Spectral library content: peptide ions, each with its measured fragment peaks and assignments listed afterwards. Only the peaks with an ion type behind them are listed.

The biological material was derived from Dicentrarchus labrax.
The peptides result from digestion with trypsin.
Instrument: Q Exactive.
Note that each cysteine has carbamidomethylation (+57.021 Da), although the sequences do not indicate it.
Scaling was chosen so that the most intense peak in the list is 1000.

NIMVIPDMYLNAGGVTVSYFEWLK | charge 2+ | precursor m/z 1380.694
200.139 | 428 = a2
228.134 | 686 = b2
231.116 | 106 = int. MV
331.180 | 100 = a3
341.163 | 88 = b3-H2O
344.127 | 100 = int. PDM
359.175 | 1000 = b3
430.248 | 107 = a4
446.277 | 84 = y3
458.243 | 900 = b4
507.192 | 91 = int. PDMY
571.331 | 85 = b5
722.389 | 81 = y5
972.484 | 241 = y7
1172.594 | 138 = y9
1385.712 | 160 = y12
1456.740 | 127 = y13
1683.881 | 138 = y15
2190.060 | 358 = y19
How sure: firm, 99%

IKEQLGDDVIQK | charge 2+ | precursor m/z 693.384
101.072 | 88 = imm Q
129.102 | 1000 = y1-H2O
130.086 | 70 = y1-NH3
147.113 | 172 = y1
242.186 | 153 = b2
257.160 | 107 = y2-H2O
258.145 | 179 = y2-NH3
275.172 | 156 = y2
286.139 | 83 = int. LGD
371.229 | 104 = b3
388.256 | 119 = y3
482.261 | 78 = b4-NH3
487.324 | 88 = y4
499.289 | 68 = b4
602.353 | 87 = y5
636.842 | 57 = y11^2
637.346 | 64 = y11^2 M+1
774.397 | 198 = y7
887.481 | 205 = y8
998.509 | 111 = b9
1015.537 | 77 = y9
1126.562 | 60 = y10-H2O
1144.574 | 144 = y10
How sure: firm, 99%

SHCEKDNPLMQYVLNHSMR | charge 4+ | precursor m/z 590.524
175.119 | 342 = y1
183.149 | 280 = int. PL-CO
211.144 | 196 = int. PL
225.098 | 933 = b2
260.106 | 362 = int. MQ
265.629 | 122 = y4^2
385.129 | 160 = b3
393.191 | 346 = y3
423.168 | 154 = int. MQY
484.698 | 89 = b8^2
514.169 | 161 = b4
530.249 | 380 = y4
541.241 | 133 = b9^2
565.778 | 122 = y9-NH3^2
627.267 | 137 = y5-NH3
639.808 | 163 = y10^2
644.292 | 699 = y5
670.790 | 140 = b11^2
740.348 | 131 = y6-NH3
757.296 | 105 = b6
757.375 | 1000 = y6
839.420 | 87 = y7-NH3
854.310 | 225 = b7-NH3
856.445 | 406 = y7
871.335 | 153 = b7
1002.489 | 120 = y8-NH3
1003.486 | 147 = y8-NH3 M+1
1019.509 | 516 = y8
1130.536 | 90 = y9-NH3
1147.568 | 223 = y9
1278.607 | 91 = y10
How sure: firm, 99%

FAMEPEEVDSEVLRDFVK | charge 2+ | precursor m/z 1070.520
147.113 | 146 = y1
191.118 | 163 = a2
199.108 | 112 = int. EP-CO
203.085 | 56 = int. AM
219.113 | 685 = b2
227.103 | 148 = int. EP
229.120 | 52 = int. EV
233.095 | 117 = int. ME-CO
246.181 | 67 = y2
261.090 | 254 = int. ME
332.127 | 106 = int. AME
338.136 | 51 = int. EPE-H2O
350.153 | 240 = b3
356.145 | 195 = int. EPE
358.144 | 65 = int. MEP
393.250 | 126 = y3
451.201 | 113 = a4
455.213 | 78 = int. PEEV
479.197 | 144 = b4
570.240 | 160 = int. PEEVD
664.377 | 96 = y5
777.461 | 125 = y6
831.423 | 587 = y14^2
876.532 | 131 = y7
1005.573 | 84 = y8
1062.012 | 69 = precursor-NH3^2
1092.604 | 411 = y9
1207.636 | 438 = y10
1306.697 | 142 = y11
1307.694 | 169 = y11 M+1
1435.740 | 215 = y12
1564.783 | 116 = y13
1643.832 | 128 = y14-H2O
1644.808 | 77 = y14-NH3
1661.839 | 1000 = y14
1747.781 | 92 = b15
1790.880 | 79 = y15
How sure: firm, 99%